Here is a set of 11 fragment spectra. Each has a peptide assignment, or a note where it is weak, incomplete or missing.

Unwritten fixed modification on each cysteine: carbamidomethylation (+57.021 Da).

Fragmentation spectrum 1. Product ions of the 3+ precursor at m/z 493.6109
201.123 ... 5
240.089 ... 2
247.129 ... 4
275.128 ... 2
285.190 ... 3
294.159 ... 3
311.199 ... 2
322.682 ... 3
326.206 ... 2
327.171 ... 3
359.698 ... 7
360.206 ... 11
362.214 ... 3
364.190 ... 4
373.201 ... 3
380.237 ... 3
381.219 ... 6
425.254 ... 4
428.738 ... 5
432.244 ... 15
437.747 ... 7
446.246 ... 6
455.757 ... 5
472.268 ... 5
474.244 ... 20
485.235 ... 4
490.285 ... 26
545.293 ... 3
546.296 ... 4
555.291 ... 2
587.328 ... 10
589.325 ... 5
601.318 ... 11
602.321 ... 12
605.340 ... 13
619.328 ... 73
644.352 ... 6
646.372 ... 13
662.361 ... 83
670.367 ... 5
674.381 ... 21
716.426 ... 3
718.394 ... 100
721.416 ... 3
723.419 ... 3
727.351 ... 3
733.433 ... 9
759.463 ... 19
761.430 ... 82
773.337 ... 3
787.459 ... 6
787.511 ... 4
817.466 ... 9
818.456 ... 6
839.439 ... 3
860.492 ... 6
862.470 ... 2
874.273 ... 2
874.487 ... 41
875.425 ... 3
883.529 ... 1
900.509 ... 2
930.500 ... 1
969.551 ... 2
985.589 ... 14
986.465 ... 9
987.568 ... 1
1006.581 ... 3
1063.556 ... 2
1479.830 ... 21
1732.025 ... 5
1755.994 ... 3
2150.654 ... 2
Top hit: HPGLSIGVVEK[hydroxyisobutyryl]EK
Assignment confidence: moderate, 75%
Alternatives: HPGLSIGVVEKEK[hydroxyisobutyryl] (very weak, 15%)
Taxon: Mus musculus
Marked peaks for the leading candidate: 201.123 -> LS internal, 322.682 -> b7-H2O²⁺, 359.698 -> y5²⁺, 381.219 -> b8²⁺, 428.738 -> y7-H2O²⁺, 437.747 -> y7²⁺, 474.244 -> b5-H2O, 490.285 -> y3, 587.328 -> b6-H2O, 601.318 -> y4-H2O, 605.340 -> b6, 619.328 -> y4, 644.352 -> b7-H2O, 662.361 -> b7, 718.394 -> y5, 733.433 -> a8, 761.430 -> b8, 817.466 -> y6, 860.492 -> b9, 874.487 -> y7, 969.551 -> y8-H2O, 987.568 -> y8

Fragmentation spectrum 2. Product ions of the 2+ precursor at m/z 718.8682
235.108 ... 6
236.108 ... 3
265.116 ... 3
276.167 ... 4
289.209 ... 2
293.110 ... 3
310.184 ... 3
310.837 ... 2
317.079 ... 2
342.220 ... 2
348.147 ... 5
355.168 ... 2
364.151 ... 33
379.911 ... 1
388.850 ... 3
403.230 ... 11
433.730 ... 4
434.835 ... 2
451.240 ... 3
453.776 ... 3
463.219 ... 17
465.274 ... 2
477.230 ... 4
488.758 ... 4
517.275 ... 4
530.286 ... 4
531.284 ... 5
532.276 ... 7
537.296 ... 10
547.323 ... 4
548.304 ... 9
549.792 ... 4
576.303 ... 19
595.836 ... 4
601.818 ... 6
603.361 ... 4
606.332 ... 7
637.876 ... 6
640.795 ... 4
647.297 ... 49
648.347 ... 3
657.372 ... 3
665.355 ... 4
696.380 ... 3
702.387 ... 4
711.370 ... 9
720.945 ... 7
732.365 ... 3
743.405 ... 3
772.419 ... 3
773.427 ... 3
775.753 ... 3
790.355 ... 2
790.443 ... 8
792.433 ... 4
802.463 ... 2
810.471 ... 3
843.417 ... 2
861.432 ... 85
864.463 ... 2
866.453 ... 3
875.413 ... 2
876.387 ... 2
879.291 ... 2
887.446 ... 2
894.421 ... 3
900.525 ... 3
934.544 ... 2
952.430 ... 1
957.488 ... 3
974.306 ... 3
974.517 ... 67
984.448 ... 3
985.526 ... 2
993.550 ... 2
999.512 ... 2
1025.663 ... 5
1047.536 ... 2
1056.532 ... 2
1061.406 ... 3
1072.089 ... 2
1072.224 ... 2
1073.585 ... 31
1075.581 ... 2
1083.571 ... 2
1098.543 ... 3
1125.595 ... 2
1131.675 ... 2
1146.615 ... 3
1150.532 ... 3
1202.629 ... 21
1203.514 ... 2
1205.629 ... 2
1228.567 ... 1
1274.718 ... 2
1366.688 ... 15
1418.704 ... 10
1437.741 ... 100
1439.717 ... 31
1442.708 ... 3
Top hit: AYEVLK[hydroxyisobutyryl]DEDLR
Assignment confidence: strong, 90%
Modified residues: hydroxyisobutyrylation on K6
Precursor mass error: +1.7 ppm
Bonds covered: 7 of 10
Taxon: Mus musculus
Marked peaks: 235.108 -> b2, 364.151 -> b3, 403.230 -> y3, 463.219 -> b4, 532.276 -> y4, 537.296 -> y8²⁺, 576.303 -> b5, 601.818 -> y9²⁺, 647.297 -> y5, 772.419 -> b6-H2O, 790.443 -> b6, 843.417 -> y6-H2O, 861.432 -> y6, 887.446 -> b7-H2O, 957.488 -> y7-NH3, 974.517 -> y7, 1073.585 -> y8, 1202.629 -> y9

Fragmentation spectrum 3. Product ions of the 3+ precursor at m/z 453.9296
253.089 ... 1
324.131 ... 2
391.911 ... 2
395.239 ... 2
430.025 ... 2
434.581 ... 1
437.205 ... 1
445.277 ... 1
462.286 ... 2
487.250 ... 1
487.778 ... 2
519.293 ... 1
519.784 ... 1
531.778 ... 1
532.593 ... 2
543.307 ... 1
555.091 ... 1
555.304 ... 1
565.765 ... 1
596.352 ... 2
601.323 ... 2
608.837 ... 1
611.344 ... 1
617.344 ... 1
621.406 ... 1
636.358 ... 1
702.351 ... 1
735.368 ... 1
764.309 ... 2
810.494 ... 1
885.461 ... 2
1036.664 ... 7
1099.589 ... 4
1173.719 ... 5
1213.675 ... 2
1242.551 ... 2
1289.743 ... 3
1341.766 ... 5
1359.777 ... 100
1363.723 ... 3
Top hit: ADHLLK[hydroxyisobutyryl]AHLQK
Assignment confidence: weak, 40%
Marked peaks: 324.131 -> b3, 391.911 -> y9³⁺, 462.286 -> y7²⁺, 543.307 -> b9²⁺, 596.352 -> y5, 636.358 -> y10-NH3²⁺, 810.494 -> y6, 1036.664 -> y8, 1173.719 -> y9, 1213.675 -> b10, 1359.777 -> precursor

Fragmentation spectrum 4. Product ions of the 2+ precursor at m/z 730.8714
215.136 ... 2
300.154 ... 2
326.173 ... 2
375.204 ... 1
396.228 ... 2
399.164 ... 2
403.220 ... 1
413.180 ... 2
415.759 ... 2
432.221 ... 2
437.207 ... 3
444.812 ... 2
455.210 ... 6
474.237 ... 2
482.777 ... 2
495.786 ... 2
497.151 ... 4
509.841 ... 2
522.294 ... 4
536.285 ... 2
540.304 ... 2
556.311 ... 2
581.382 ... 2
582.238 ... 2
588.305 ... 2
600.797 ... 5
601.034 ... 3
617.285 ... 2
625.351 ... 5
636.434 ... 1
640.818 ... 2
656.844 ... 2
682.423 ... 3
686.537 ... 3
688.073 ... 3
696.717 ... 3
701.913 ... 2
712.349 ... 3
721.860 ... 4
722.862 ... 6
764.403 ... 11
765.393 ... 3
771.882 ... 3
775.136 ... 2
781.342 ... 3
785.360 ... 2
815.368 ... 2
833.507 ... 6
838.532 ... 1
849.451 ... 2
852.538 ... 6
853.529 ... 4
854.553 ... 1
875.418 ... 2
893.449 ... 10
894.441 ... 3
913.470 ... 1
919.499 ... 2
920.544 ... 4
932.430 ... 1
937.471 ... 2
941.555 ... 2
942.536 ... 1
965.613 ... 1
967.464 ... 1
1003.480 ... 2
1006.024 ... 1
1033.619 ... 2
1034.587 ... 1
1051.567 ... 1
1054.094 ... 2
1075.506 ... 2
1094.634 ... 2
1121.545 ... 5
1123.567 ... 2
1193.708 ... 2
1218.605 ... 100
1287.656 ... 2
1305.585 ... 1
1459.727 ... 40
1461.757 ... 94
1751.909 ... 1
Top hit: ELPDLEDLM[Oxidation]K[hydroxyisobutyryl]R
Assignment confidence: strong, 90%
Modified residues: oxidation on M9 and hydroxyisobutyrylation on K10
Precursor mass error: +3.7 ppm
Bonds covered: 6 of 10
Taxon: Mus musculus
Marked peaks: 215.136 -> a2, 326.173 -> LPD internal, 437.207 -> b4-H2O, 455.210 -> b4, 536.285 -> y3, 600.797 -> y9-H2O²⁺, 721.860 -> precursor-H2O²⁺, 764.403 -> y5, 875.418 -> y6-H2O, 893.449 -> y6, 1121.545 -> y8, 1218.605 -> y9

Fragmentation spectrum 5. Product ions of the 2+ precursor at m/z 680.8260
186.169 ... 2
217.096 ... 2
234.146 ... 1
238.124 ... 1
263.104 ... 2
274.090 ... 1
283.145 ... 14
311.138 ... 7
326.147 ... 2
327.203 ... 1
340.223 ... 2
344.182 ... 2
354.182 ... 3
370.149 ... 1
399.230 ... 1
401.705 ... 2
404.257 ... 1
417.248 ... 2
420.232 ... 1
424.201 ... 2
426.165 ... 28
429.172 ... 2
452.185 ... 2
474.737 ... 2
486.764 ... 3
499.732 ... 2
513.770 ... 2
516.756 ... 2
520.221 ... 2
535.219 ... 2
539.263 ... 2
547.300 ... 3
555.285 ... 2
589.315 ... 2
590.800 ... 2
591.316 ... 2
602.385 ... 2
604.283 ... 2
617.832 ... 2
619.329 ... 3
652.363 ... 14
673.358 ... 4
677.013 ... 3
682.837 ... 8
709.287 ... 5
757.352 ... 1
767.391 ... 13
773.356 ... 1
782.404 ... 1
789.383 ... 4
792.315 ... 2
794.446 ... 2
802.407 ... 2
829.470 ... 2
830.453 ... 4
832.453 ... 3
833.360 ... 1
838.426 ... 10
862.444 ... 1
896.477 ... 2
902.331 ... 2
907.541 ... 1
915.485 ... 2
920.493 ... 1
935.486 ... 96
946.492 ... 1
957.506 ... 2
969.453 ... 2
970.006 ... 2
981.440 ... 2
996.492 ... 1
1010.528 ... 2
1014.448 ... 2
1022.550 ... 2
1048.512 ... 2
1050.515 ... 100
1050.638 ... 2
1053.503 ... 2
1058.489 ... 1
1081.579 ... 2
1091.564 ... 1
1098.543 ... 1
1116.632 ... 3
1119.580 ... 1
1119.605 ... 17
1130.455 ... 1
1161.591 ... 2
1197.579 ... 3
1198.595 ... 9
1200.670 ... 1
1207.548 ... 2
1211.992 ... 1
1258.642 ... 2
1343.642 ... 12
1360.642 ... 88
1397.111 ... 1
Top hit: no peptide assigned

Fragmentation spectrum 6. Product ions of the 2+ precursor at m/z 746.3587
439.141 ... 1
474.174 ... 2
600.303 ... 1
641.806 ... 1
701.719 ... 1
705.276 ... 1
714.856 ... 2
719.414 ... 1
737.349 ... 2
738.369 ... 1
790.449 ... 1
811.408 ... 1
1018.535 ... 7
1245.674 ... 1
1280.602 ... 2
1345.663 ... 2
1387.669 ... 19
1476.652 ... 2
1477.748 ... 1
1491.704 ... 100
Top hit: GNMGNPMAK[hydroxyisobutyryl]NLMK
Assignment confidence: very weak, 35%
Alternatives: GNMGNPMAKNLMK[hydroxyisobutyryl] (very weak, 5%)
Marked peaks for the leading candidate: 474.174 -> b5, 719.414 -> y5, 737.349 -> precursor-H2O²⁺, 790.449 -> y6, 1018.535 -> y8, 1491.704 -> precursor

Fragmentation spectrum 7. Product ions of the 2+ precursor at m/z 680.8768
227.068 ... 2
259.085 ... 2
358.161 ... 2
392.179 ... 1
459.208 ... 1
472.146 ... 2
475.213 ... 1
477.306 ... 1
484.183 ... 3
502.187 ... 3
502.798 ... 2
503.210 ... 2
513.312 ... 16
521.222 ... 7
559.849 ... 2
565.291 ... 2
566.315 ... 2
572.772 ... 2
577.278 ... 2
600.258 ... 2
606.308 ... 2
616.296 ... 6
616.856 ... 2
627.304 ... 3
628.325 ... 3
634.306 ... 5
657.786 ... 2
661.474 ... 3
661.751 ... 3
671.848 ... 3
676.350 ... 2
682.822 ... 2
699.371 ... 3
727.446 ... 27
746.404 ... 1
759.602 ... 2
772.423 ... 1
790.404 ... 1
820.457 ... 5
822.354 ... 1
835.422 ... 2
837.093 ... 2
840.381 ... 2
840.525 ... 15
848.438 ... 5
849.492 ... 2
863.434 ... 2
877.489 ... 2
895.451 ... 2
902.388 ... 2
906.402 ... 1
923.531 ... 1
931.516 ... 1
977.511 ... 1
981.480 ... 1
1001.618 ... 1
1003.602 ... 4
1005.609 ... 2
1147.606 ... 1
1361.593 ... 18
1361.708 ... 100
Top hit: EDLYLK[hydroxyisobutyryl]PIQR
Assignment confidence: weak, 40%
Marked peaks: 227.068 -> b2-H2O, 358.161 -> b3, 392.179 -> DLY internal, 503.210 -> b4-H2O, 513.312 -> y4, 521.222 -> b4, 606.308 -> a5, 616.296 -> b5-H2O, 634.306 -> b5, 727.446 -> y5, 840.525 -> y6, 848.438 -> b6, 1003.602 -> y7

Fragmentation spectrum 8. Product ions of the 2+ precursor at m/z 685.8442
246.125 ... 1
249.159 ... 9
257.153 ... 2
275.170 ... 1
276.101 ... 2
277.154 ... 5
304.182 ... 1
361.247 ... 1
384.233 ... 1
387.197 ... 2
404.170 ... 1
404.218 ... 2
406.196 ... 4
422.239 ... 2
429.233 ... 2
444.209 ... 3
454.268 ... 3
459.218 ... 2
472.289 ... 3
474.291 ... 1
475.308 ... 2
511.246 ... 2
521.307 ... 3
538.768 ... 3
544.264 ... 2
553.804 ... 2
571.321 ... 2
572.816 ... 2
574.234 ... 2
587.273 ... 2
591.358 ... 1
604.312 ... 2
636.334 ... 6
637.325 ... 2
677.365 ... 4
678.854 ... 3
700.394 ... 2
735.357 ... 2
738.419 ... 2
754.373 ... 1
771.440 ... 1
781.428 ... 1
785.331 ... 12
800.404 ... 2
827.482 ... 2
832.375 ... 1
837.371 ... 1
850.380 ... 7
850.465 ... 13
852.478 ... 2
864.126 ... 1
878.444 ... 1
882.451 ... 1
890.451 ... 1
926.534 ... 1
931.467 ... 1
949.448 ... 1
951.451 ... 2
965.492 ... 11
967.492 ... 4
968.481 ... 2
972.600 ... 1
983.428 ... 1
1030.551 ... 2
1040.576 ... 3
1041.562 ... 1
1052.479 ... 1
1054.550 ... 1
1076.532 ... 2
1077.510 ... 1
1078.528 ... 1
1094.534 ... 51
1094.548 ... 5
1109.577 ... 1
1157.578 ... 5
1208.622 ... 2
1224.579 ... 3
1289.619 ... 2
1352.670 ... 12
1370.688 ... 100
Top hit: YIEDK[hydroxyisobutyryl]DVFQK
Assignment confidence: strong, 90%
Modified residues: hydroxyisobutyrylation on K5
Precursor mass error: -2.0 ppm
Bonds covered: 9 of 9
Taxon: Mus musculus
Marked peaks: 249.159 -> a2, 275.170 -> y2, 277.154 -> b2, 406.196 -> b3, 422.239 -> y3, 429.233 -> K[hydroxyisobutyryl]DV internal, 521.307 -> y4, 538.768 -> y8-H2O²⁺, 574.234 -> EDK[hydroxyisobutyryl]D internal, 604.312 -> y9²⁺, 636.334 -> y5, 735.357 -> b5, 832.375 -> b6-H2O, 850.380 -> b6, 850.465 -> y6, 949.448 -> b7, 965.492 -> y7, 1076.532 -> y8-H2O, 1077.510 -> y8-NH3, 1094.534 -> y8, 1224.579 -> b9, 1370.688 -> precursor

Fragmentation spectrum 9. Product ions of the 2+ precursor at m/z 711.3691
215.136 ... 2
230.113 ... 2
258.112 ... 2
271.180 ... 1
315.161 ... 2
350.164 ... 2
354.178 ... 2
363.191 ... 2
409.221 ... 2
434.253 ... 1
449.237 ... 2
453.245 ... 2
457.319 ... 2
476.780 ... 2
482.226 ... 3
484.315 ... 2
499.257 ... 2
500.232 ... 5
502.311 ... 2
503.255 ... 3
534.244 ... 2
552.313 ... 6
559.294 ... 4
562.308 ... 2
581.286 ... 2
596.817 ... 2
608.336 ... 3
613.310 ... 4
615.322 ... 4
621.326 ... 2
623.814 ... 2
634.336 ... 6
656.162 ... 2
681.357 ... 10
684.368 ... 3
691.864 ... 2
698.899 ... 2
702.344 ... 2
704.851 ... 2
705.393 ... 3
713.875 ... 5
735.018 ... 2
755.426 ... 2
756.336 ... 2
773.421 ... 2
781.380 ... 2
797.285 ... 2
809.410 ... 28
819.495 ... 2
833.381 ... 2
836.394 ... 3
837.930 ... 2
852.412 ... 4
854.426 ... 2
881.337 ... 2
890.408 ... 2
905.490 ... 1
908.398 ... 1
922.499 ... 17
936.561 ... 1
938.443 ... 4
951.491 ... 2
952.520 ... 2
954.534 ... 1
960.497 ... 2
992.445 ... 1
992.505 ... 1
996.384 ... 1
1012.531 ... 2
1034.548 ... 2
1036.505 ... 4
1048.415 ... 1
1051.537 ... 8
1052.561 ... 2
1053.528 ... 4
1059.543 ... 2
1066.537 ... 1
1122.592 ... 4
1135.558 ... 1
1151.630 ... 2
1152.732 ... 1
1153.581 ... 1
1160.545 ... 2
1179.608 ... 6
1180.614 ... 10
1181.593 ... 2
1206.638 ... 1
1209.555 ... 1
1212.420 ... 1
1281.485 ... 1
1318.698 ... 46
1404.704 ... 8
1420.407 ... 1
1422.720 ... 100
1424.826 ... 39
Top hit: ELQELQEK[hydroxyisobutyryl]YR
Assignment confidence: strong, 90%
Modified residues: hydroxyisobutyrylation on K8
Precursor mass error: +2.7 ppm
Bonds covered: 6 of 9
Taxon: Mus musculus
Marked peaks: 215.136 -> a2, 453.245 -> y6-NH3²⁺, 482.226 -> b4-H2O, 500.232 -> b4, 552.313 -> y3, 613.310 -> b5, 681.357 -> y4, 809.410 -> y5, 852.412 -> b7-H2O, 922.499 -> y6, 1051.537 -> y7, 1066.537 -> b8-H2O, 1179.608 -> y8

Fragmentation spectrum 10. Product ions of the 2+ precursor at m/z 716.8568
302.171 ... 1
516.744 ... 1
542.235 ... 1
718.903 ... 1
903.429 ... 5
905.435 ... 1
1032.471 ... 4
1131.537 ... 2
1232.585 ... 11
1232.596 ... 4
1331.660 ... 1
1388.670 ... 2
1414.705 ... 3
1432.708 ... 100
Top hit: TVTVEFK[hydroxyisobutyryl]HDDR
Assignment confidence: weak, 40%
Marked peaks: 302.171 -> b3, 516.744 -> y7²⁺, 542.235 -> y4, 903.429 -> y6, 1032.471 -> y7, 1131.537 -> y8, 1232.596 -> y9, 1331.660 -> y10, 1432.708 -> precursor

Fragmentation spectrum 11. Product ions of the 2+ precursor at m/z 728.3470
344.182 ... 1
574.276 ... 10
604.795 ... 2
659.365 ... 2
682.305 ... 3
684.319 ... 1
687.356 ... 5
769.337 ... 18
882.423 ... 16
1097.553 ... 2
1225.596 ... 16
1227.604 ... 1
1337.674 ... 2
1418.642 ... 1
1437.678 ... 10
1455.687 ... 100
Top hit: TEEK[hydroxyisobutyryl]ISDSEGFK
Assignment confidence: weak, 40%
Marked peaks: 574.276 -> b4, 659.365 -> a5, 682.305 -> y6, 687.356 -> b5, 769.337 -> y7, 882.423 -> y8, 1225.596 -> y10, 1455.687 -> precursor

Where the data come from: The sample comes from Mus musculus. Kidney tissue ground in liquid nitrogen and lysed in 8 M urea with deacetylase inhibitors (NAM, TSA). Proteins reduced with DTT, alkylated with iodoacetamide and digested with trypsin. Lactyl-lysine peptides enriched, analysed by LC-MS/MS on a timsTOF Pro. The proteins were cleaved with trypsin. Recorded on timsTOF Pro. Processing: isotope clusters collapsed and converted to charge 1; other peaks left as measured.